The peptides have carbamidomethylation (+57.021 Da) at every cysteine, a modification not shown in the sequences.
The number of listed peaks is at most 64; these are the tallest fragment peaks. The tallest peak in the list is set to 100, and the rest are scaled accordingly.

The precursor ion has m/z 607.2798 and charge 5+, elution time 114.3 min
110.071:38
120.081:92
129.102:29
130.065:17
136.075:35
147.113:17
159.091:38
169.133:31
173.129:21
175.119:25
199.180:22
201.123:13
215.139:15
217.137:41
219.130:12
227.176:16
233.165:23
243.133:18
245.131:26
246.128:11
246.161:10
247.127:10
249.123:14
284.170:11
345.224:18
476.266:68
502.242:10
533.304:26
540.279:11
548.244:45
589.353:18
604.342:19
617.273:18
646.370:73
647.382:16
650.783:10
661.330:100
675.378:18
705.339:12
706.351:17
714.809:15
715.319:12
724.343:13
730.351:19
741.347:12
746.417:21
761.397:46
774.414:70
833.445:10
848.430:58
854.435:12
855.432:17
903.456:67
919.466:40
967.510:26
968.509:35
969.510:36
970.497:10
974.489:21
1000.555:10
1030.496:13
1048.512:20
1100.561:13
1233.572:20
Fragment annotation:
* 147.113 = y1 +K
* 284.170 = y2 +H
* 502.242 = y4 +SM
* 617.273 = y5 +D
* 730.351 = y6 +L
* 129.102 = y1-H2O
* 650.783 = y11-NH3²⁺
* 714.809 = y12-NH3²⁺
* 233.165 = a2
* 110.071 = immonium H
* 120.081 = immonium F
* 159.091 = immonium W
Sequence: FLQDHKEFENWLQQSENELDSMHK
Match probability: 0.90
Modified residues: none | Elemental formula: C133H194N36O44S | Calculated mass: 3031.3770 Da | Mass error: -4.7 ppm | Bonds covered: 5 of 23 | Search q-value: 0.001 | Protein: Microtubule-actin cross-linking factor 1, isoforms 1/2/3/4 (Macf1, Q9QXZ0) | Protein's organism: Mus musculus | Neutral mass: 3031.363 Da
Probably co-isolated: RFDEILEASDGIMVAR (3+, m/z 607.97): y1 175.119, y3 345.224, y4 476.266, b4 548.244, y6 646.370, b5 661.330, y7 761.397, b6 774.414, y8 848.430, b7 903.456, y9 919.466, b8 974.489, y10 1048.512, b11 1233.572

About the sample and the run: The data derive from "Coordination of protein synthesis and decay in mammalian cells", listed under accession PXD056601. Species: Mus musculus. Cleavage enzyme: trypsin. Precursors were fragmented using HCD; instrument: Orbitrap Exploris 480.